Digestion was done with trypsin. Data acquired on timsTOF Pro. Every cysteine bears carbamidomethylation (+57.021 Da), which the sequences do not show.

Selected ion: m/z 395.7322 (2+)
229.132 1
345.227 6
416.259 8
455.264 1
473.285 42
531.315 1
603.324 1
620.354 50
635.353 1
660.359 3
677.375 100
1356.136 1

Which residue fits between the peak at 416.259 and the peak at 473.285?
The match is glycine (G): gap 57.026, residue mass 57.021.

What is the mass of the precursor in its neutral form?
789.450 Da; that is (m/z − 1.00728) times 2.

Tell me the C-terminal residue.
R (arginine).

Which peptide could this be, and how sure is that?
LGFGAVAR [very strong]

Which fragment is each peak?
229.132: y2-NH3+, 345.227: y3+, 416.259: y4+, 473.285: y5+, 603.324: y6-NH3+, 620.354: y6+, 677.375: y7+

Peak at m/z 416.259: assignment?
Ion: y4+. m/z: 416.259. Corresponds to the last 4 residues (AVAR), charge 1+.

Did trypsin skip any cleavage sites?
No, none.

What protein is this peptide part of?
Protein phosphatase 2C 64 (AM587_10017491, A0A0W8C8M6), residues 194 to 201; it is shared, with other genes numbering 3.